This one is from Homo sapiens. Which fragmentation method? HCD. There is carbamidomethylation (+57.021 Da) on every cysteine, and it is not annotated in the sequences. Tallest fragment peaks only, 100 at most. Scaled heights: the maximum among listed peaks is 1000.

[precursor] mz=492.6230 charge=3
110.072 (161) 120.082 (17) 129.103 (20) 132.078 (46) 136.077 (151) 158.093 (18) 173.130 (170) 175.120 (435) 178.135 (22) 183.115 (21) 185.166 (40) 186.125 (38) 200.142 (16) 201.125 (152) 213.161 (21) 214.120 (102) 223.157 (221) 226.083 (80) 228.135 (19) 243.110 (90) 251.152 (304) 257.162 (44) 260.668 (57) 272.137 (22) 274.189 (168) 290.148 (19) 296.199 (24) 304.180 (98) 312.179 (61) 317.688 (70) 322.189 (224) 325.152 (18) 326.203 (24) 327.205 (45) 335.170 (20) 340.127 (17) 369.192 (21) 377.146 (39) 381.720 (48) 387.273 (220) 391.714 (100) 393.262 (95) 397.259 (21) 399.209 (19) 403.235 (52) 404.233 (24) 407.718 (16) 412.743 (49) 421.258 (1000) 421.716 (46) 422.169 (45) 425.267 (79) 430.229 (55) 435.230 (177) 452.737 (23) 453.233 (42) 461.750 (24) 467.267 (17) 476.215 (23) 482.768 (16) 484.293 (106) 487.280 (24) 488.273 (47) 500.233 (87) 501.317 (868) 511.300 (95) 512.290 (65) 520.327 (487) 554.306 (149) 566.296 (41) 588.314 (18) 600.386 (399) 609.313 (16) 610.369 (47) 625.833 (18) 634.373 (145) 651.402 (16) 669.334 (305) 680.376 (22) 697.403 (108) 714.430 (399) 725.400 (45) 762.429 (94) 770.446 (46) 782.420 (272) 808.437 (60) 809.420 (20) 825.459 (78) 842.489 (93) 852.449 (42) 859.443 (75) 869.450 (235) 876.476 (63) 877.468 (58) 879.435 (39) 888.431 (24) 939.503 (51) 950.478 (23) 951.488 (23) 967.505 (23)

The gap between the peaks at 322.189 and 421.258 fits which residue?
For a gap of 99.069, the match is valine (V), with residue mass 99.068.

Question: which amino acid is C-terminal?
The residue is arginine (R).

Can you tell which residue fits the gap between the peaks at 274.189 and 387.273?
For a gap of 113.084, the match is leucine or isoleucine (L/I), with residue mass 113.084.

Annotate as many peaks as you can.
m/z 175.120: y1
m/z 274.189: y2
m/z 387.273: y3
m/z 501.317: y4
m/z 600.386: y5
m/z 714.430: y6
m/z 842.489: y7
m/z 251.152: b2
m/z 322.189: b3
m/z 421.258: b4
m/z 520.327: b5
m/z 260.668: b5++
m/z 634.373: b6
m/z 317.688: b6++
m/z 762.429: b7
m/z 381.720: b7++
m/z 876.476: b8
m/z 488.273: b9++
m/z 158.093: y1-NH3
m/z 257.162: y2-NH3
m/z 484.293: y4-NH3
m/z 697.403: y6-NH3
m/z 825.459: y7-NH3
m/z 939.503: y8-NH3
m/z 304.180: b3-H2O
m/z 859.443: b8-NH3
m/z 430.229: b8-NH3++
m/z 223.157: a2
m/z 393.262: a4
m/z 185.166: internal-LV-CO
m/z 186.125: internal-VN-CO
m/z 200.142: internal-NL-CO
m/z 213.161: internal-LV
m/z 214.120: internal-VN
m/z 228.135: internal-NL
m/z 243.110: internal-NQ
m/z 327.205: internal-VNL
m/z 110.072: imm H

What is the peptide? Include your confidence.
HIAVVNQNVNLVR 99%

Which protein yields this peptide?
Transient receptor potential cation channel subfamily V member 5 (TRPV5, Q9NQA5), residues 122 to 134.

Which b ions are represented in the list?
b2, b3, b4, b5, b6, b7, b8 and b9.

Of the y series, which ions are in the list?
y1, y2, y3, y4, y5, y6 and y7.

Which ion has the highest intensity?
m/z 421.258 is assigned as b4, that is, the first 4 residues (HIAV), charge 1+.